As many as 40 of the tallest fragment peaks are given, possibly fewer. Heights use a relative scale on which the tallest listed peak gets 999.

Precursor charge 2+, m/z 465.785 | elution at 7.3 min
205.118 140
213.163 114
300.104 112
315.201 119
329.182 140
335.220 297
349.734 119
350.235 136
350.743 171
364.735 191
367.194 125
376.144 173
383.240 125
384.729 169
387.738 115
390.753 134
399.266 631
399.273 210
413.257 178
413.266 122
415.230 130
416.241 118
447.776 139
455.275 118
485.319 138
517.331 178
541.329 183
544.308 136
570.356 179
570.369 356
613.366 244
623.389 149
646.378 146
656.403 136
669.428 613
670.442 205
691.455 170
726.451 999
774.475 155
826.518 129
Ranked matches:
1. GVKEKALVS (confident, 99%)
Modified residues: none | Elemental formula: C41H75N11O13 | Matched intensity: 28% | Bond coverage: 6 of 8 | Source protein: Albumin (Alb, P07724) | Protein positions: 208-216 | Taxon: Mus musculus | Neutral mass: 929.555 Da | Stretches of unproven order: G1-V2, K5-A6
Peak annotations:
205.118 140 y2
213.163 114 unassigned
300.104 112 unassigned
315.201 119 unassigned
329.182 140 int EKA
335.220 297 unassigned
349.734 119 unassigned
350.235 136 unassigned
350.743 171 unassigned
364.735 191 unassigned
367.194 125 unassigned
376.144 173 unassigned
383.240 125 unassigned
384.729 169 unassigned
387.738 115 y7++
390.753 134 unassigned
399.266 631 unassigned
399.273 210 unassigned
413.257 178 unassigned
413.266 122 b8++
415.230 130 unassigned
416.241 118 unassigned
447.776 139 unassigned
455.275 118 unassigned
485.319 138 unassigned
517.331 178 y5
541.329 183 unassigned
544.308 136 unassigned
570.356 179 unassigned
570.369 356 unassigned
613.366 244 b6
623.389 149 unassigned
646.378 146 y6
656.403 136 unassigned
669.428 613 unassigned
670.442 205 unassigned
691.455 170 unassigned
726.451 999 b7
774.475 155 y7
826.518 129 unassigned

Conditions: Sampled organism(s): Mus musculus. Recorded for this sample: material: liver; extract: endogenous peptide extract. Digestion enzyme: none used. Instrument | timsTOF HT.